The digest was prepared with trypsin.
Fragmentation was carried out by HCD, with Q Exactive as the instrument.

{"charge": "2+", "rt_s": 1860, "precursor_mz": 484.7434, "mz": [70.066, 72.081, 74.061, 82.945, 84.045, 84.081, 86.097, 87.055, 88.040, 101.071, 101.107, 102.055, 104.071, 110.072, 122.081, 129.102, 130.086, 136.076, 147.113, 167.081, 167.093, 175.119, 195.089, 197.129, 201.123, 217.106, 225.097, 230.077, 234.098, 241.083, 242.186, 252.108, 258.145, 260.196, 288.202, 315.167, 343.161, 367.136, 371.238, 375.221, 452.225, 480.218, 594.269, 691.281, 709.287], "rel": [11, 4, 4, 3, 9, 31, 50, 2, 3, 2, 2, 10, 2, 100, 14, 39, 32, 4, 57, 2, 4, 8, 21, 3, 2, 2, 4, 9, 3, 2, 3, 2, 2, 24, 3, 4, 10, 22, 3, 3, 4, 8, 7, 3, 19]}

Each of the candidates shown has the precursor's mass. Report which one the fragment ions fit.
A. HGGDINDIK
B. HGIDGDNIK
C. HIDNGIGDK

HGGDINDIK, labeled A. Matched b and y ions stand at 9 for A, 5 for B and 2 for C.

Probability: 0.99
What each peak is: 84.08 immonium K-17 | 86.10 immonium L/I | 87.06 immonium N | 88.04 immonium D | 101.11 immonium K | 110.07 immonium H | 129.10 y1-18 | 130.09 y1-17 | 147.11 y1 | 167.09 a2 | 195.09 b2 | 230.08 internal-ND | 234.10 b3-18 | 242.19 y2-18 | 252.11 b3 | 260.20 y2 | 343.16 internal-DIN | 367.14 b4 | 375.22 y3 | 452.23 a5 | 480.22 b5 | 594.27 b6 | 691.28 b7-18 | 709.29 b7